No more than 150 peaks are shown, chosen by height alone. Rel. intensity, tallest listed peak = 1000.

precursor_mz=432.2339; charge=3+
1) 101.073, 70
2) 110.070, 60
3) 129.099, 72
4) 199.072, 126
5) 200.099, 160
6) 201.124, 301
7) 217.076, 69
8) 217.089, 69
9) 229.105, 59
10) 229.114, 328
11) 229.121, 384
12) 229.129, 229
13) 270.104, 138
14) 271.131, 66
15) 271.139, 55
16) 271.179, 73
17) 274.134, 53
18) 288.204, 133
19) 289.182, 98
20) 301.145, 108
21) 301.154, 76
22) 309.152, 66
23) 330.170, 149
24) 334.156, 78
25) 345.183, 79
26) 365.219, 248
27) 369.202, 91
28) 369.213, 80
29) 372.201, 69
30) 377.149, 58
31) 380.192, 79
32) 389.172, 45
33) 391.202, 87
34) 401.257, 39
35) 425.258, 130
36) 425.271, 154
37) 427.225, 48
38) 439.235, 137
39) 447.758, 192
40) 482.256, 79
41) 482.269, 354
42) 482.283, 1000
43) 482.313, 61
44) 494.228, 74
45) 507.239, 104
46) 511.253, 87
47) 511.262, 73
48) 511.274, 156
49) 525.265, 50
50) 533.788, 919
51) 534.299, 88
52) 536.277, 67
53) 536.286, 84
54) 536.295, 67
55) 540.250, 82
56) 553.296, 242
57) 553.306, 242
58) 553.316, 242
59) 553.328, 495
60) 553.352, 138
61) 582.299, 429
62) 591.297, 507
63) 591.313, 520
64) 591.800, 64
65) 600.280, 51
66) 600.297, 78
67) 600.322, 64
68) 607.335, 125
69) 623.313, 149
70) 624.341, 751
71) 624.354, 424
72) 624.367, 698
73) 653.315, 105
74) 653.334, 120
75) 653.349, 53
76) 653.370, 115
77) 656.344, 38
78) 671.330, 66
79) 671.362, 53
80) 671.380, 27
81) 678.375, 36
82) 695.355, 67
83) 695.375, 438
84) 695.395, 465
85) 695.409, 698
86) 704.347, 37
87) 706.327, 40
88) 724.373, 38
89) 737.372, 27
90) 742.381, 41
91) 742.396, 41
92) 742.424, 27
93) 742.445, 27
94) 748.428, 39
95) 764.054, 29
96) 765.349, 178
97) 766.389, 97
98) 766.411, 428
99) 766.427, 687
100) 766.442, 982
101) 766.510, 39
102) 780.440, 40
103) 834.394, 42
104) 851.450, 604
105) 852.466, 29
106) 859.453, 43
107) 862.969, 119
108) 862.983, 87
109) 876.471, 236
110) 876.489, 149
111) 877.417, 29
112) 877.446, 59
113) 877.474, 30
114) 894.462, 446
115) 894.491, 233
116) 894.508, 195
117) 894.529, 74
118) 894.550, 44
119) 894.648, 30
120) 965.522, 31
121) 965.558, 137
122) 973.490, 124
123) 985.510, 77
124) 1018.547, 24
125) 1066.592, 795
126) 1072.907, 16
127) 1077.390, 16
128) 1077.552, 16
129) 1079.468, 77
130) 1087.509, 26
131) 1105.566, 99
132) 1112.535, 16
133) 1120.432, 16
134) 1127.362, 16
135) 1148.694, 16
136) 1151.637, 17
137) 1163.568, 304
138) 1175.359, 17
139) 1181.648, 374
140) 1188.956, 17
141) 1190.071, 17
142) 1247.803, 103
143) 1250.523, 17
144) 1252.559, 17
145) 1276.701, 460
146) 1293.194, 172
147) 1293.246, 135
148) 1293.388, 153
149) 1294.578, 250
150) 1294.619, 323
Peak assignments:
ion	m/z
y2 +RL	288.204
y3 +H	425.258
y4 +G	482.283
y5 +A	553.316
y6 +A	624.354
y7 +A	695.395
y8 +A	766.427
y9 +Q	894.491
y9(2+)	447.758
y10 +A	965.558
y11 +T	1066.592
y11(2+)	533.788
y12 +D	1181.648
y12(2+)	591.297
b2 +LD	229.121
b3 +T	330.170
b6 +AQA	600.297
b7 +A	671.330
b8 +A	742.381
b12	1163.568
b12(2+)	582.299
y2-17	271.179
y5-17	536.295
y6-17	607.335
y7-17	678.375
y9-17	877.446
y9-17(2+)	439.235
y11-17(2+)	525.265
b5-18	511.253
b7-18	653.334
b8-18	724.373
a2	201.124
internal AAG	200.099
internal AQA	271.139
internal TAQ	301.154
imm(Q)	101.073
imm(H)	110.070
y11(2+) isotope	534.299
y12(2+) isotope	591.800
Hits:
* LDTAQAAAAGHRL: very high
Modified residues: none | Monoisotopic mass: 1293.6789 Da | Share of listed intensity explained: 38% | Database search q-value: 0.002 | Protein match: Lysosomal alpha-mannosidase (MAN2B1, O00754) | Position in protein: 846-858 | Precursor neutral mass: 1293.680 Da | Order not shown by the fragments: none

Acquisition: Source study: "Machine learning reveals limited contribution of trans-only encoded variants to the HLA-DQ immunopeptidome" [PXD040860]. The sample originates from Homo sapiens. Sample details: run type: fraction series; strain: IHW09052; material: HLA-homozygous B lymphoblastoid cells; medium: RPMI with 15% fetal bovine serum and sodium pyruvate; extract: HLA-DQ-bound peptides (SPVL3 antibody affinity eluate); fraction: RP-HPLC fraction 18. The peptides under study were measured in the absence of a protease digestion step. The experiment used TripleTOF 5600 as its mass spectrometer.